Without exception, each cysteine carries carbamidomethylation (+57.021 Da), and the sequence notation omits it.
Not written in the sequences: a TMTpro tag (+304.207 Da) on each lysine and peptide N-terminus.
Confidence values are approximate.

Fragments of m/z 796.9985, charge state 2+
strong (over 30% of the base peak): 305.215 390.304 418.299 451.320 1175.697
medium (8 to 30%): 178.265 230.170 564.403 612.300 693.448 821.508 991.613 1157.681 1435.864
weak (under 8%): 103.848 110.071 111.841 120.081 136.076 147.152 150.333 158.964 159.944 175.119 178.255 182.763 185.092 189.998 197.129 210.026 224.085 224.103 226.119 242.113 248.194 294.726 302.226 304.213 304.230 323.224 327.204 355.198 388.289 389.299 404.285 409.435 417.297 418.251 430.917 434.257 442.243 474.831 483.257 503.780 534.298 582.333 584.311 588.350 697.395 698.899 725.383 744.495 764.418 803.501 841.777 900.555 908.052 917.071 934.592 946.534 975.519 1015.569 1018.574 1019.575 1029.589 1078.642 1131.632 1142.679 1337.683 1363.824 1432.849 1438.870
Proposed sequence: IPSGLQELK - firm
PTMs: only the fixed ones | Calculated monoisotopic mass: 1591.9794 Da | Precursor mass error: +1.9 ppm | Explained intensity: 63% | Bond coverage: 8 of 8 | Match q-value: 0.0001 | Protein: Asporin (Aspn, Q99MQ4) | Protein positions: 297-305 | Protein's organism: Mus musculus | Stretches of unproven order: none
Peak annotations: [(185.092, "internal PS"), (224.103, "internal PSG-H2O"), (242.113, "internal PSG"), (305.215, "tag ion"), (355.198, "internal PSGL"), (390.304, "a1"), (418.299, "b1"), (451.320, "y1"), (483.257, "internal PSGLQ"), (564.403, "y2"), (588.350, "y8 2+"), (612.300, "internal PSGLQE"), (693.448, "y3"), (803.501, "y4-H2O"), (821.508, "y4"), (900.555, "b6"), (934.592, "y5"), (991.613, "y6"), (1029.589, "b7"), (1078.642, "y7"), (1142.679, "b8"), (1157.681, "y8-H2O"), (1175.697, "y8")]

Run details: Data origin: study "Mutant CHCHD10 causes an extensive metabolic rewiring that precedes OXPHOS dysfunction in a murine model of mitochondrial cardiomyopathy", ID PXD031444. The sample was taken from Mus musculus. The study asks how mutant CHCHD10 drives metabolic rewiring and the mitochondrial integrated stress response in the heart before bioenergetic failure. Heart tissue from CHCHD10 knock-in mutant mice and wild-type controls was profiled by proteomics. The protease here was trypsin. Which instrument and fragmentation? Orbitrap Fusion Lumos and HCD.